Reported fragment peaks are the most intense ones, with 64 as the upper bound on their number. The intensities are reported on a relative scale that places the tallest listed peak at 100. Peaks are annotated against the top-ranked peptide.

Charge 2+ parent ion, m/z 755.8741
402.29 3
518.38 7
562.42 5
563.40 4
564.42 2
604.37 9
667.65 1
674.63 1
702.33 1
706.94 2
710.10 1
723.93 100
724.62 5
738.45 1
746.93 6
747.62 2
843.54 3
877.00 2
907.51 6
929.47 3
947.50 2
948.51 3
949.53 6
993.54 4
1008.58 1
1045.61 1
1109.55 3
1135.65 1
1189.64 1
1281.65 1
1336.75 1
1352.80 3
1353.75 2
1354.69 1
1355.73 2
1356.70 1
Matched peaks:
m/z 518.38: y4
m/z 907.51: y7 +LM(+15.99)E
m/z 1109.55: y9 +SD
m/z 402.29: b2 +(+229.16)-GD
m/z 604.37: b4 +SD
m/z 993.54: b7 +LM(+15.99)E
m/z 1189.64: b9 +PV
m/z 746.93: precursor-H2O^2+
Best match: (+229.16)-GDSDLM(+15.99)EPVFR
Confidence in the match: 0.99
Theoretical neutral mass: 1509.7336 Da | Mass error: +0.0 ppm | Matched intensity: 19% | Bonds covered: 4 of 10 | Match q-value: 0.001 | Protein's organism: Homo sapiens | Neutral mass: 1509.734 Da | Stretches of unproven order: G1-D2, S3-D4, L5-E7, P8-V9, F10-R11

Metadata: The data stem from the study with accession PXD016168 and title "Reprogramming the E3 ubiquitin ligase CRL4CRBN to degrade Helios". The sample analysed here came from Homo sapiens. Experimental condition: run type: fraction series; strain: Jurkat; material: cells; health: T-cell acute lymphoblastic leukemia cell line; time: 4 hours; tmt channels: vehicle (DMSO) x3, ALV1 1 µM, ALV2 1 µM; fraction: 13. Proteins were digested with trypsin. Run on Orbitrap Fusion Lumos, fragmented with CID. Fragment tolerance: 0.5 m/z.